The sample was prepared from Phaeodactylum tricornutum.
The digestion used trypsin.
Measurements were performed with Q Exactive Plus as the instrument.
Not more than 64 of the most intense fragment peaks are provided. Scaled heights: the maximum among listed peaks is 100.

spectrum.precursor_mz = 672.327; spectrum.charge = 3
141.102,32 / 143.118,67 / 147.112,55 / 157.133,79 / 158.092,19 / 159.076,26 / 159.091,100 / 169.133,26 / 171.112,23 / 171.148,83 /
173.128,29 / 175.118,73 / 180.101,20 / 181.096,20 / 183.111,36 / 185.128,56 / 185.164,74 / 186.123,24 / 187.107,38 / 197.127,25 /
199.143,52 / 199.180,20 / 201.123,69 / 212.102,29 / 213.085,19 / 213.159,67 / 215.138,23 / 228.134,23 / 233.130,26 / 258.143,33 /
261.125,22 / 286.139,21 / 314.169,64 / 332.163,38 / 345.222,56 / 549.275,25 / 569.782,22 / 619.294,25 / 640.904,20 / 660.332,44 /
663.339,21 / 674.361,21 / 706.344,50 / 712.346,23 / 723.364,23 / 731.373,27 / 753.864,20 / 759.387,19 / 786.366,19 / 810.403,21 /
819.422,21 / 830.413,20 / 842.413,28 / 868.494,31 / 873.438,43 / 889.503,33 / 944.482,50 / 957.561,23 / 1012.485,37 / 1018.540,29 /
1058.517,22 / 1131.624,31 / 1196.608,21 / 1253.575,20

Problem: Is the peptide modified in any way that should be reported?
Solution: Yes, it carries oxidation on M3 and oxidation on M5.

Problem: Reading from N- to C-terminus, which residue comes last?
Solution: Arginine [R].

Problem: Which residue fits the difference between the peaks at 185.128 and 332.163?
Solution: The residue matching the gap of 147.035 is methionine (M) with oxidation, residue mass 147.035.

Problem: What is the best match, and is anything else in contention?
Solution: AIM[Oxidation]LM[Oxidation]GLDGHANVAEDIGR, probability 99%

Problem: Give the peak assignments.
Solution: 157.133 (a2+), 158.092 (y1-NH3+), 175.118 (y1+), 185.128 (b2+), 286.139 (GLD internal), 332.163 (b3+), 345.222 (y3+), 569.782 (y11++), 660.332 (y6+), 712.346 (y14++), 759.387 (y7+), 810.403 (y16-CH4SO++), 842.413 (y16++), 873.438 (y8+), 944.482 (y9+), 1253.575 (y12+)

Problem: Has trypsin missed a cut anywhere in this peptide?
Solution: No site was missed.

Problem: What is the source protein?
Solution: mitochondrial processing peptidase (PHATRDRAFT_20787, B7G150), residues 390 to 408.

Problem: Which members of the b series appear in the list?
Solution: b2 and b3.

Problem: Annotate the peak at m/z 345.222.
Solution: What appears at m/z 345.222 is y3+, namely the last 3 residues (IGR), charge 1+.